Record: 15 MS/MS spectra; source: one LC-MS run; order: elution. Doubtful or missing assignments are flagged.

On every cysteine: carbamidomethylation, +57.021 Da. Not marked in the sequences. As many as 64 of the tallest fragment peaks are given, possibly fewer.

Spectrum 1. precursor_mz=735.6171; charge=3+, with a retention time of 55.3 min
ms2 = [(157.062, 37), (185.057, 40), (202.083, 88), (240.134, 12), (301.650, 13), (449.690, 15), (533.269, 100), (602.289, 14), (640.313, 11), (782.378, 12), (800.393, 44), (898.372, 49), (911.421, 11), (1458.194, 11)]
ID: SNSDDNCQEKEPTS[+79.9663]PSSSR (confidence 0.60); another sequence or form (confidence 0.40)
Fragment ions: {"y5": 533.269, "b2": 202.083, "y8": 898.372, "y8-H3PO4": 800.393, "b2-NH3": 185.057, "y8^2": 449.690, "y6-H3PO4": 602.289, "y6-H3PO4^2": 301.650}

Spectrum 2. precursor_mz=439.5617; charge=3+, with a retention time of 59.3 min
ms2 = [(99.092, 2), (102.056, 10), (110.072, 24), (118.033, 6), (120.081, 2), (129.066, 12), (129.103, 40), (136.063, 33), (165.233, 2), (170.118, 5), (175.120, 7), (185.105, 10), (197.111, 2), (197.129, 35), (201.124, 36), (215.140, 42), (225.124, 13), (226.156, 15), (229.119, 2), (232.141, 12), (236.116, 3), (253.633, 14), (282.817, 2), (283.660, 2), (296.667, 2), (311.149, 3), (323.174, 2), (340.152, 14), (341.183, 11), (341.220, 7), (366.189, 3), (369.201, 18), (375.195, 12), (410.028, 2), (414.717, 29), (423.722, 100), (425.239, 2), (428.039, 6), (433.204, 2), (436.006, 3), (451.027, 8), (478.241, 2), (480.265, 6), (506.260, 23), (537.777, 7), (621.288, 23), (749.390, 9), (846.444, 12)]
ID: EIDIPKDHHGR (confidence 0.99)
Fragment ions: {"y7^2": 423.722, "a2": 215.140, "internal-ID-CO": 201.124, "y7-H2O^2": 414.717, "immonium H": 110.072, "y4": 506.260, "y5": 621.288, "y3": 369.201, "internal-PK": 226.156, "b3-H2O": 340.152, "y4^2": 253.633, "b2-H2O": 225.124, "y6^2": 375.195, "y2": 232.141, "y7": 846.444, "internal-PKD": 341.183, "a1": 102.056, "y3^2": 185.105, "y6": 749.390, "y9^2": 537.777, "y1": 175.120, "y8^2": 480.265, "y6-H2O^2": 366.189, "y5^2": 311.149, "internal-ID": 229.119, "internal-PKDH": 478.241}

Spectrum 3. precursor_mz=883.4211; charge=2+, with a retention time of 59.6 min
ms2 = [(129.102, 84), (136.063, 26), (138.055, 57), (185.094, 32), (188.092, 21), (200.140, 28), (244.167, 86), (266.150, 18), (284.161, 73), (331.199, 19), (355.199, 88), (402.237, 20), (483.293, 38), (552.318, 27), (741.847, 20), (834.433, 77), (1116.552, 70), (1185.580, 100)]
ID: SPVAKS[+79.9663]PVASSSADASPK (confidence 0.90)
Fragment ions: {"y13-H3PO4": 1185.580, "b4": 355.199, "y2": 244.167, "y1-H2O": 129.102, "precursor-H3PO4^2": 834.433, "b3": 284.161, "y12": 1116.552, "b5": 483.293, "b2": 185.094, "internal-AK": 200.140, "b6-H3PO4": 552.318, "y15^2": 741.847, "y4": 402.237, "y3": 331.199, "b3-H2O": 266.150}

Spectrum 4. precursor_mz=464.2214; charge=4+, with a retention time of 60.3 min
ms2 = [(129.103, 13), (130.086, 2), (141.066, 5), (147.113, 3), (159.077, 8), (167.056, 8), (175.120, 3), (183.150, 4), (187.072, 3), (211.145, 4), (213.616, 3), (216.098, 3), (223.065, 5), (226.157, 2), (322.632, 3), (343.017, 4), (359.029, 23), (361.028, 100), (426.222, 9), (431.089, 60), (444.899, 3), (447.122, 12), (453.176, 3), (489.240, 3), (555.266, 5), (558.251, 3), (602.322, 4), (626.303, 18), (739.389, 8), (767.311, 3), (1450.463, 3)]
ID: NEHGNHSEPLLAEHNR (confidence 0.90)
Fragment ions: {"y5": 626.303, "y3": 426.222, "y6": 739.389, "y4": 555.266, "y3^2": 213.616, "a2": 216.098, "y1": 175.120, "b8^2": 453.176, "b10^2": 558.251}

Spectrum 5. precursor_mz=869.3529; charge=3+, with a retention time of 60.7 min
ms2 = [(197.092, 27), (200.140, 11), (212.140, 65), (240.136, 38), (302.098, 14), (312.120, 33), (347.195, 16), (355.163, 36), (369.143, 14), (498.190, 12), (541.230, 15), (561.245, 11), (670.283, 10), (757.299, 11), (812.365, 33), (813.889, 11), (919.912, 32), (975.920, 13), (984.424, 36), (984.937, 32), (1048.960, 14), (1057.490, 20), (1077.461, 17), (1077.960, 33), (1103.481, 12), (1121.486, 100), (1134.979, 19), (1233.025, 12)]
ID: AS[+79.9663]VDGEESQSTDAKPQEM[+15.9949]SADAEK (confidence 0.90)
Fragment ions: {"y10": 1121.486, "b3-H3PO4": 240.136, "b4-H3PO4": 355.163, "y18^2": 984.424, "y20^2 isotope": 1077.960, "y15^2": 812.365, "y17^2": 919.912, "y10-CH4SO": 1057.490, "y21^2": 1134.979, "y20^2": 1077.461, "y3": 347.195, "b6-H3PO4": 541.230, "y19^2": 1048.960, "internal-DGE": 302.098, "y18-NH3^2": 975.920, "y10-H2O": 1103.481, "y10^2": 561.245, "internal-AK": 200.140, "b8-H3PO4": 757.299}

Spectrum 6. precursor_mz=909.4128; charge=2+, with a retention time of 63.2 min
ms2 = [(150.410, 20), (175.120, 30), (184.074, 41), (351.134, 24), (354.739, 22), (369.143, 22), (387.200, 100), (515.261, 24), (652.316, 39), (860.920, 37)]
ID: SVVEQNQS[+79.9663]TIHQPDR (confidence 0.45); S[+79.9663]VVEQNQSTIHQPDR (confidence 0.30); SVVEQNQST[+79.9663]IHQPDR (confidence 0.15)
Too few site-determining ions to place the modification firmly.
Fragment ions (first sequence): {"y3": 387.200, "y5": 652.316, "y1": 175.120, "y4": 515.261}

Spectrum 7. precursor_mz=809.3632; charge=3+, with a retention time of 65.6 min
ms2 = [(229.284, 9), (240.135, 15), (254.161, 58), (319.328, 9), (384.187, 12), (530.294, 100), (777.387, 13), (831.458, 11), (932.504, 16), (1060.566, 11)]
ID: RPGT[+79.9663]EDDEEEKQTTSIPGTQK (confidence 0.90)
Fragment ions: {"y5": 530.294, "b2": 254.161, "y9": 932.504, "internal-PGTQ": 384.187, "y8": 831.458, "y10": 1060.566}

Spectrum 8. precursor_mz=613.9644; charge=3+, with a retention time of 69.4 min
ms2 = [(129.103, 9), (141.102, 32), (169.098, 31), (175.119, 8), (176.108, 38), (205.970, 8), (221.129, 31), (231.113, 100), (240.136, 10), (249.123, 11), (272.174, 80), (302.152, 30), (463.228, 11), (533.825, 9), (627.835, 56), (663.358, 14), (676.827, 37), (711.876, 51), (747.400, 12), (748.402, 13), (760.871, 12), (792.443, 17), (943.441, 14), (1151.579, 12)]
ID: FTAPAPVEHPKPES[+79.9663]PR (confidence 0.90)
Fragment ions: {"b2-H2O": 231.113, "y2": 272.174, "b12-H2O^2": 627.835, "y13-H3PO4^2": 711.876, "y11^2": 676.827, "internal-AP-CO": 141.102, "internal-AP": 169.098, "a2": 221.129, "b3-H2O": 302.152, "y7-H3PO4": 792.443, "y12-H3PO4^2": 663.358, "y14-H3PO4^2": 747.400, "y13^2": 760.871, "b2": 249.123, "internal-APA": 240.136, "y1": 175.119}

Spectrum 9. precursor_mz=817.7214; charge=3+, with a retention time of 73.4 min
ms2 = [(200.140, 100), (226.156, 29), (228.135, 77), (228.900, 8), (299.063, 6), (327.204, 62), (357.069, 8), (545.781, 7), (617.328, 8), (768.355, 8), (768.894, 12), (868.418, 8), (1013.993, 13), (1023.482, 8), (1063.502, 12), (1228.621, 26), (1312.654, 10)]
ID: NLVMEETPKT[+79.9663]PEQEKEQNVK (confidence 0.55); NLVMEET[+79.9663]PKTPEQEKEQNVK (confidence 0.30)
Too few site-determining ions to place the modification firmly.
Fragment ions (first sequence): {"a2": 200.140, "b2": 228.135, "b3": 327.204, "internal-PK": 226.156, "y10": 1228.621, "y17-H3PO4^2": 1013.993, "y14^2": 868.418, "y5": 617.328}

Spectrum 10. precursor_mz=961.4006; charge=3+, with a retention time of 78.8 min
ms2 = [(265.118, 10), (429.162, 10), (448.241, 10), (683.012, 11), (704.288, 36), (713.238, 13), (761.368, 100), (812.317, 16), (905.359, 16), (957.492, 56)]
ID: EEDDSHVIESHEYTSS[+79.9663]PVPSEDSVK (confidence 0.60); EEDDSHVIESHEYTS[+79.9663]SPVPSEDSVK (confidence 0.15); EEDDSHVIESHEYT[+79.9663]SSPVPSEDSVK (confidence 0.10); EEDDSHVIESHEY[+79.9663]TSSPVPSEDSVK (confidence 0.05)
Too few site-determining ions to place the modification firmly.
Fragment ions (first sequence): {"y7": 761.368, "y9": 957.492, "b12^2": 704.288, "b6": 713.238, "internal-YT": 265.118, "y4": 448.241, "internal-PSED": 429.162}

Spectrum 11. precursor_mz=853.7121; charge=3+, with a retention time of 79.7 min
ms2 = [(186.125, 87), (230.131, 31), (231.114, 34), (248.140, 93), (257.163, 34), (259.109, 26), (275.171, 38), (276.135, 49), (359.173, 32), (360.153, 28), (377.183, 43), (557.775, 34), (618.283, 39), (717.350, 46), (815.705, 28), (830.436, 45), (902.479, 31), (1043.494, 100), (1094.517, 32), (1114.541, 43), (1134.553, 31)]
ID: QFTPVCRGS[+79.9663]PSESSEIVNNDQK (confidence 0.60); QFTPVCRGSPS[+79.9663]ESSEIVNNDQK (confidence 0.10); QFTPVCRGSPSES[+79.9663]SEIVNNDQK (confidence 0.10); QFTPVCRGSPSESS[+79.9663]EIVNNDQK (confidence 0.05)
Too few site-determining ions to place the modification firmly.
Fragment ions (first sequence): {"a2": 248.140, "b2": 276.135, "y6": 717.350, "y7": 830.436, "b3": 377.183, "y5": 618.283, "y2": 275.171, "y2-H2O": 257.163, "b3-NH3": 360.153, "b2-NH3": 259.109}

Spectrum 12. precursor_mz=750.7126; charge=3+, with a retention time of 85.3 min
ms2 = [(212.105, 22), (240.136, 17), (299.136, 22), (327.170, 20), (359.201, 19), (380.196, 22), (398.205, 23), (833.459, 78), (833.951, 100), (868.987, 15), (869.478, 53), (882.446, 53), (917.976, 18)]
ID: ASASVAPGLQSSASAAVIRS[+79.9663]PSR (confidence 0.20); ASASVAPGLQSSAS[+79.9663]AAVIRSPSR (confidence 0.10); ASASVAPGLQSS[+79.9663]ASAAVIRSPSR (confidence 0.10); ASASVAPGLQS[+79.9663]SASAAVIRSPSR (confidence 0.10); another sequence or form (confidence 0.50)
Too few site-determining ions to place the modification firmly.
Fragment ions (first sequence): {"y17-H3PO4^2": 833.459, "y17^2": 882.446, "b5-H2O": 398.205, "b3-H2O": 212.105, "b4-H2O": 299.136, "y3": 359.201, "y18^2": 917.976, "y18-H3PO4^2": 868.987}

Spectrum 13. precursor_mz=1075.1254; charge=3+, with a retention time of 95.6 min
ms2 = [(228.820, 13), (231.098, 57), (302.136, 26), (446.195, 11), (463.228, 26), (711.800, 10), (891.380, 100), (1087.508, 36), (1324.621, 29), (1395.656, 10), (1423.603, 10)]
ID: TEATSDENLFESDKYAPAS[+79.9663]PVPSEDSSNR (confidence 0.90)
Fragment ions: {"y8": 891.380, "b2": 231.098, "y10": 1087.508, "y13-H3PO4": 1324.621, "b3": 302.136, "y4": 463.228, "y8^2": 446.195, "y13^2": 711.800, "y14-H3PO4": 1395.656}

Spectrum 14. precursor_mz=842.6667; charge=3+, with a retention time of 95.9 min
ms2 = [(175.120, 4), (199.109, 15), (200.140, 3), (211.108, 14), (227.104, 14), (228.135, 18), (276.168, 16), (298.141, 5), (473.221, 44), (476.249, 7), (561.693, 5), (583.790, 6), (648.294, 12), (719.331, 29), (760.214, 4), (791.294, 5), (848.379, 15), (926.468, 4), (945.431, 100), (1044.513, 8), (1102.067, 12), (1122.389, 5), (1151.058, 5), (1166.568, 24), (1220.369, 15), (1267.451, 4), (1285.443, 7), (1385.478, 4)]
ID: S[+79.9663]QFSDDETDDYVVPEAGDAETR (confidence 0.60); SQFS[+79.9663]DDETDDYVVPEAGDAETR (confidence 0.25); SQFSDDET[+79.9663]DDYVVPEAGDAETR (confidence 0.10)
Too few site-determining ions to place the modification firmly.
Fragment ions (first sequence): {"y9": 945.431, "y9^2": 473.221, "y7": 719.331, "y2": 276.168, "y8": 848.379, "b10": 1220.369, "internal-PE-CO": 199.109, "internal-PE": 227.104, "y6": 648.294, "y4": 476.249, "internal-PEA": 298.141, "b7-H3PO4": 791.294, "b10-H3PO4": 1122.389, "y1": 175.120}

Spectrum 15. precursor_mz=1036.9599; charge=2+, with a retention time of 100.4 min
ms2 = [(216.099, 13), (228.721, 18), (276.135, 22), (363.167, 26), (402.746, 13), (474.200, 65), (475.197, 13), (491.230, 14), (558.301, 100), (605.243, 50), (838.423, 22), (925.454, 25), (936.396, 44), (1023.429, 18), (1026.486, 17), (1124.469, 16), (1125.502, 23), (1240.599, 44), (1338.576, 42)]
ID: QSFQMIDVTSPNS[+79.9663]PNTAR (confidence 0.90)
Fragment ions: {"y5": 558.301, "b4-NH3": 474.200, "b5-NH3": 605.243, "y8": 936.396, "y12-H3PO4": 1240.599, "y12": 1338.576, "b3": 363.167, "y9-H3PO4": 925.454, "internal-FQ": 276.135, "y8-H3PO4": 838.423, "y9": 1023.429, "y10": 1124.469, "b4": 491.230, "b2": 216.099}

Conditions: Sampled organism(s): Caenorhabditis elegans. Sample details: material: whole animals, neuronal proteins labelled by TurboID; genotype: pan-neuronal pkc-1(A160E) gain of function; pan-neuronal TurboID; time: young adult; extract: streptavidin-enriched proteins, phosphopeptides. The enzyme used for digestion was trypsin. Instrument used: Q Exactive HF. Fragmentation used: HCD.